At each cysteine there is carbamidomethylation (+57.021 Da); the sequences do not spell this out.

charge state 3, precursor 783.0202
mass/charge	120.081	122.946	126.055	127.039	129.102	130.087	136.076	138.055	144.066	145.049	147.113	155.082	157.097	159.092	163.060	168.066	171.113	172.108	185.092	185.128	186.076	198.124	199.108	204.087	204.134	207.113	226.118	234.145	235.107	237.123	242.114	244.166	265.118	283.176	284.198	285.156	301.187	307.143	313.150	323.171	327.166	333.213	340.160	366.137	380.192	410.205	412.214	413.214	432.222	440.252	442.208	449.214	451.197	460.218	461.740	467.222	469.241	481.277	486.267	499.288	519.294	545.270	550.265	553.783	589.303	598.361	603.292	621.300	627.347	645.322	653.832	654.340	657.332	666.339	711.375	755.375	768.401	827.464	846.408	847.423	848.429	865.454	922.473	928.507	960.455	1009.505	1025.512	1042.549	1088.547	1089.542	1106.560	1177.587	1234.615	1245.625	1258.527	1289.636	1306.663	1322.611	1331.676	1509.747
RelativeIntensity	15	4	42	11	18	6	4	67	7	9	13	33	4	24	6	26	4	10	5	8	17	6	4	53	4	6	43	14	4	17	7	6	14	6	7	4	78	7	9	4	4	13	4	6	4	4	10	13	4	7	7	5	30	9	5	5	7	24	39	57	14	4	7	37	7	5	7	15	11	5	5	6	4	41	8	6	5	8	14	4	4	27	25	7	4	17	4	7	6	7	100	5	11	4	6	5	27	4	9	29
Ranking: {"TYNTSITIHEK, glycosylated (about 1038 Da of glycan, composition uncertain), taking the precursor as the M+2 isotope peak": 0.90}
Fragment annotation: 147.113 -> y1, 413.214 -> y3, 207.113 -> y3++, 627.347 -> y5, 827.464 -> y7, 928.507 -> y8, 1042.549 -> y9, 265.118 -> b2, 129.102 -> y1-H2O, 130.087 -> y1-NH3, 237.123 -> a2, 138.055 -> HexNAc fragment oxonium, 144.066 -> HexNAc fragment oxonium, 168.066 -> HexNAc-2H2O oxonium, 186.076 -> HexNAc-H2O oxonium, 204.087 -> HexNAc oxonium, 366.137 -> HexHexNAc oxonium, 653.832 -> Y0++, 755.375 -> Y1++, 1306.663 -> Y0, 1509.747 -> Y1, 380.192 -> internal IHE, 136.076 -> immonium Y

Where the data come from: The sample was sourced from Mus musculus. Sample conditions: material: prostate; treatment: untreated; time: 8 weeks. Protease for the digest: trypsin. Mass spectrometer: Q Exactive. Fragmentation method: HCD.